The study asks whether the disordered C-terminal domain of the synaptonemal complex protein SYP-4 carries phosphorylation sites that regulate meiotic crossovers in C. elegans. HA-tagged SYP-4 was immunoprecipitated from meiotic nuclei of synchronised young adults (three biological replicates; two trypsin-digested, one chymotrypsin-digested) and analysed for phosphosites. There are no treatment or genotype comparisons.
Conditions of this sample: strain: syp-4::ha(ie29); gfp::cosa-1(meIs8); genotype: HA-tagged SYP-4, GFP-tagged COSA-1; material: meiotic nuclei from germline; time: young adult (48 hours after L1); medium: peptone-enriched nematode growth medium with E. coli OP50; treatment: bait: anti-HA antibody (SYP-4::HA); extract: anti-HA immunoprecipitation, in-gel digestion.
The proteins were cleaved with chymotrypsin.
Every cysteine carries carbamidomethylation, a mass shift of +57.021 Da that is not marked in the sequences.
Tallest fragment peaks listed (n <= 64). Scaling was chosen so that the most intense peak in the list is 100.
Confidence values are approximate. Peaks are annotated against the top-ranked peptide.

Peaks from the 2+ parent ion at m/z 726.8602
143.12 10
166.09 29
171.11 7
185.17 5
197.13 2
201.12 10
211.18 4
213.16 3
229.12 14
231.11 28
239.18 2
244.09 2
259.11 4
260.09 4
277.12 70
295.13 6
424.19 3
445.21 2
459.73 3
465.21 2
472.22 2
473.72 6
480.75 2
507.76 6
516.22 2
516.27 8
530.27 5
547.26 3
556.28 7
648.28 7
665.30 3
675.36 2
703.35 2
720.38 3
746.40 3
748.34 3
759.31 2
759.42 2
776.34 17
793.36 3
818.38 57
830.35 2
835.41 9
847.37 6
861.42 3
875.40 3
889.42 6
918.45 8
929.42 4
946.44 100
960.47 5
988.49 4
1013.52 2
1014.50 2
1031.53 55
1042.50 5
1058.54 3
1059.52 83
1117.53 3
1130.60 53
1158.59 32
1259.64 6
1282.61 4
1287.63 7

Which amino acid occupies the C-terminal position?
Residue: phenylalanine (F).

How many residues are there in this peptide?
The peptide is 12 residues long.

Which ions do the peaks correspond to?
- 166.09: y1+
- 295.13: y2+
- 1282.61: y10+
- 171.11: b2+
- 556.28: b5+
- 703.35: b6+
- 818.38: b7+
- 946.44: b8+
- 473.72: b8++
- 1059.52: b9+
- 530.27: b9++
- 1158.59: b10+
- 1287.63: b11+
- 277.12: y2-H2O+
- 929.42: b8-NH3+
- 465.21: b8-NH3++
- 1042.50: b9-NH3+
- 143.12: a2+
- 675.36: a6+
- 918.45: a8+
- 1031.53: a9+
- 1130.60: a10+
- 1259.64: a11+
- 185.17: int(LV-CO)
- 201.12: int(VE-CO)
- 213.16: int(LV)
- 229.12: int(VE)
- 244.09: int(DQ)
- 547.26: int(RFDQ)

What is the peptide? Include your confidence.
1. AVNDRFDQLVEF - 0.99

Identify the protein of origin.
ATPase family AAA domain-containing protein 3 (atad-3, Q20748), residues 459 to 470.

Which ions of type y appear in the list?
y1, y2 and y10.

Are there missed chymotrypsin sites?
It contains 2, located after F6 and L9.

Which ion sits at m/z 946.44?
m/z 946.44, ion b8+, the first 8 residues (AVNDRFDQ), charge 1+.